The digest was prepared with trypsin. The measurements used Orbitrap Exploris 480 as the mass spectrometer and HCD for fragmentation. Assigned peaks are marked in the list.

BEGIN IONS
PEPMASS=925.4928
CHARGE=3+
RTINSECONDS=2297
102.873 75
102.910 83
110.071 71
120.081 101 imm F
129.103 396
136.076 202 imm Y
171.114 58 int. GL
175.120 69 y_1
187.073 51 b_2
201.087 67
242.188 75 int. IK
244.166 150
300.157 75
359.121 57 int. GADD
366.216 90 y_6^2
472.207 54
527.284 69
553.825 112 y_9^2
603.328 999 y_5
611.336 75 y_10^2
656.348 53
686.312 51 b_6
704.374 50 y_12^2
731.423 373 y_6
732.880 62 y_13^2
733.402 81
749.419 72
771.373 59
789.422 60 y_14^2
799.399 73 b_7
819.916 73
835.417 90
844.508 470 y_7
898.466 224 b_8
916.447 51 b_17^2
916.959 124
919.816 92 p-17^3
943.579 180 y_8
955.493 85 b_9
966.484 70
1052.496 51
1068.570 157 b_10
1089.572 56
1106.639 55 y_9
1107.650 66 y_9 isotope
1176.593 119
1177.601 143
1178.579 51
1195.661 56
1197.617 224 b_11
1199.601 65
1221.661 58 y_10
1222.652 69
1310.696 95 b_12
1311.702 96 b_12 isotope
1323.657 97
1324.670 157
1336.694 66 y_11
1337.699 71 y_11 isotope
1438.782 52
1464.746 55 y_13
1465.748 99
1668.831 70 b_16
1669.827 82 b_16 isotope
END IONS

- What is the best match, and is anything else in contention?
    GEEVDRIVGLELGADDYVIKPFSPR [99%]
Likely interfering peptide: EAVNLFSDGTLTGGMIPK (2+), giving b_2 at 201.087; y_2 at 244.166; b_3 at 300.157; b_5 at 527.284; y_11 at 1089.572; y_12 at 1176.593